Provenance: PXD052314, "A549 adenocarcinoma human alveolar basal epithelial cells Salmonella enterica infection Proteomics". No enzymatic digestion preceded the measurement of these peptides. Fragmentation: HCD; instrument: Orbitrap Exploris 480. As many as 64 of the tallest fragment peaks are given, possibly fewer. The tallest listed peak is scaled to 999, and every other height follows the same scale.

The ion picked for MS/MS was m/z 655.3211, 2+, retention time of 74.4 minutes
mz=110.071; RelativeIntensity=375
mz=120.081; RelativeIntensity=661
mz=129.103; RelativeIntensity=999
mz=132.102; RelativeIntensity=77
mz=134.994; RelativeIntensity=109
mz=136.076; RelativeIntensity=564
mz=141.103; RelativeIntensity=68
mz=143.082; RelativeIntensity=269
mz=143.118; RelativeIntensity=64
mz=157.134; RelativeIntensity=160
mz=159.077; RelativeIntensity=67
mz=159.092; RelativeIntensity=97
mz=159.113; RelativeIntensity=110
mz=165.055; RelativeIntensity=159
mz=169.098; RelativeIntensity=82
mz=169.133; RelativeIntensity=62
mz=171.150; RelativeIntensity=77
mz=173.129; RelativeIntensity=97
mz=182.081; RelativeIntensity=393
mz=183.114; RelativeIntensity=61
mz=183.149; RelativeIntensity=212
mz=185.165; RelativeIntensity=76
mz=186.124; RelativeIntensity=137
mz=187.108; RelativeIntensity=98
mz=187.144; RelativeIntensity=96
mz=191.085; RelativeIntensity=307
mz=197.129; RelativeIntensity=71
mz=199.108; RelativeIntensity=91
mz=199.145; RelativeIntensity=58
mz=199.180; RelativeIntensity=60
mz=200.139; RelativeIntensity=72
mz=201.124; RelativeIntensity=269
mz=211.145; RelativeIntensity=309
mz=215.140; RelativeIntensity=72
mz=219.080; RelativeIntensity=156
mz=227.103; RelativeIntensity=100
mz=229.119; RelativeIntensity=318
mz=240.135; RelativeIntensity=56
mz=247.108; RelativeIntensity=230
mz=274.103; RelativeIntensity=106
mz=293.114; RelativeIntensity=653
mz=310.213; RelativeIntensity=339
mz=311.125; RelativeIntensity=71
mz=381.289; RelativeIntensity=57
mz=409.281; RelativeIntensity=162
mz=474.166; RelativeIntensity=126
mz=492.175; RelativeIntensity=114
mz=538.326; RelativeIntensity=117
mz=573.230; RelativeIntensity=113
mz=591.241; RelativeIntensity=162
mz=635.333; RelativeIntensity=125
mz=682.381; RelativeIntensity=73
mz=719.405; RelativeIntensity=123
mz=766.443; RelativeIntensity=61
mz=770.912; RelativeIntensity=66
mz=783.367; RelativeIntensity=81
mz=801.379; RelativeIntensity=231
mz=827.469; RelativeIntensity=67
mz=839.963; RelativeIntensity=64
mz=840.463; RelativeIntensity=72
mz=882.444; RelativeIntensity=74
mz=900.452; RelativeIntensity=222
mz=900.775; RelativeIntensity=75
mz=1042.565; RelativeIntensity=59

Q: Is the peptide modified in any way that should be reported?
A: No, nothing to report.

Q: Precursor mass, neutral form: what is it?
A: Neutral mass: 1308.628 Da; formula: (m/z − 1.00728) × 2.

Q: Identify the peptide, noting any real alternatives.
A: {"SMSADVPLVVEY": 0.99}

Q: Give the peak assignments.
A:
y2-H2O	293.114
immonium Y	136.076
y1	182.081
VPL internal	310.213
a2	191.085
b8	801.379
b9	900.452
b6	591.241
VPLV internal	409.281
b2	219.080
b5-H2O	474.166
y6	719.405
PLVVE internal	538.326
b5	492.175
b6-H2O	573.230
SAD internal	274.103
b8-H2O	783.367
b9-H2O	882.444
y2	311.125

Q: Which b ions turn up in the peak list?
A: b2, b5, b6, b8 and b9.

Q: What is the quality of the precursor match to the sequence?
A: m/z calculated: 655.3209. Resulting error: +0.4 ppm.

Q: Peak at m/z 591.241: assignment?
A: The peak at m/z 591.241 is b6: the first 6 residues (SMSADV), charge 1+.

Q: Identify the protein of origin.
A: Proliferating cell nuclear antigen (PCNA, P12004, Homo sapiens), residues 228 to 239.